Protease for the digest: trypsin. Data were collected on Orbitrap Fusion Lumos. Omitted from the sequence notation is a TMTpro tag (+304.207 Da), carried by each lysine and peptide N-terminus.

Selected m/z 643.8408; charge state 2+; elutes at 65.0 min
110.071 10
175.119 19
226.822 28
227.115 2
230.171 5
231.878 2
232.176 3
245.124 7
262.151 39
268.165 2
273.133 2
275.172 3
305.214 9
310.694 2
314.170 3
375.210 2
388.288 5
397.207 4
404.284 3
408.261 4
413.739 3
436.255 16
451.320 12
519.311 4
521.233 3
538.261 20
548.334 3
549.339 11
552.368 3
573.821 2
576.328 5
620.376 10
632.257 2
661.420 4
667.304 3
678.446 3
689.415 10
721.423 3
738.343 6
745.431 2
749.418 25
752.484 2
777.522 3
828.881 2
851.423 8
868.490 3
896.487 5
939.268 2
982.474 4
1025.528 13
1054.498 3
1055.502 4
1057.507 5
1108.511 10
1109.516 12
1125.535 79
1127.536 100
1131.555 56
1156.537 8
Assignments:
175.119 y1
262.151 y2
538.261 y4
667.304 y5
738.343 y6
851.423 y7
436.255 b1
549.339 b2
620.376 b3
749.418 b4
896.487 b5
1025.528 b6
245.124 y2-17
521.233 y4-17
408.261 a1
721.423 a4
868.490 a5
314.170 int. IAE
305.214 cleaved tag
Candidates: {"MIAEFESR": "99%"}
PTMs: only the fixed ones | Monoisotopic mass: 1285.6661 Da | Backbone bonds with an ion: 7 of 7 | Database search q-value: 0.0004